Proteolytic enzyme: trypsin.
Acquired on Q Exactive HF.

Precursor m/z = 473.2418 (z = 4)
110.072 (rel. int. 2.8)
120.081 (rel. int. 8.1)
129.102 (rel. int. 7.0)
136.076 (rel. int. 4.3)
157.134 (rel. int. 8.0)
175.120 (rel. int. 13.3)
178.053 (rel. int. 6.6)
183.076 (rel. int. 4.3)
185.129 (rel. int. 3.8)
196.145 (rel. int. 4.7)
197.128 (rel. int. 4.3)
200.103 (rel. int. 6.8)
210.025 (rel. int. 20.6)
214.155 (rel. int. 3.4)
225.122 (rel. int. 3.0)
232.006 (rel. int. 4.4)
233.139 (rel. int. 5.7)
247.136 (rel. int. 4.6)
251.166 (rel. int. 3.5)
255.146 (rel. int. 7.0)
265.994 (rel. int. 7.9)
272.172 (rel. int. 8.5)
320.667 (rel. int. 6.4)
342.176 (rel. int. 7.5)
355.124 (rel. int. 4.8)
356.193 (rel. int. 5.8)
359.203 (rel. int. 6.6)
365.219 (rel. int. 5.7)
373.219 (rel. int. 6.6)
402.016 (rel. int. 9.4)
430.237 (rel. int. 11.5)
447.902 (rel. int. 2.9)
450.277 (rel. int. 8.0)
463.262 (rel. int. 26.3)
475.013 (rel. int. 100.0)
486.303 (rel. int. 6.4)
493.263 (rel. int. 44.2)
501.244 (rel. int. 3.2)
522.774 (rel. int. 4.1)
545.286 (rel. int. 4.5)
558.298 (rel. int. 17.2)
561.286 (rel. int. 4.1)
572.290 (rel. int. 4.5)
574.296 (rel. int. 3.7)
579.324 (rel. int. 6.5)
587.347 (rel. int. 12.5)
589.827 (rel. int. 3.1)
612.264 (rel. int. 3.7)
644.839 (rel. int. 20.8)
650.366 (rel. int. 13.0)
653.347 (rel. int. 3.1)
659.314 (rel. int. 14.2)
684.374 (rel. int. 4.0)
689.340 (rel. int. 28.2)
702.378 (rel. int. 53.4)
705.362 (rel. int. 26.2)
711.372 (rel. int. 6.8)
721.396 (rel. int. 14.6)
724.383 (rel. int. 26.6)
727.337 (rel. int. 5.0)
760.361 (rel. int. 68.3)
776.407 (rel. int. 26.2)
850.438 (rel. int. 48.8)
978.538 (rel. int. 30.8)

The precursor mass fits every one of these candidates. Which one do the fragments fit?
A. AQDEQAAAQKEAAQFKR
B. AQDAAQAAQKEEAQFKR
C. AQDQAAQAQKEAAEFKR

It's C: AQDQAAQAQKEAAEFKR.

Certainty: very high, 99%
Explained peaks: 175.120: y1 | 450.277: y3 | 579.324: y4 | 650.366: y5 | 721.396: y6 | 850.438: y7 | 978.538: y8 | 653.347: y11²⁺ | 724.383: y13²⁺ | 200.103: b2 | 545.286: y9-NH3²⁺ | 644.839: y11-NH3²⁺ | 183.076: b2-NH3 | 342.176: AAQA internal | 120.081: F immonium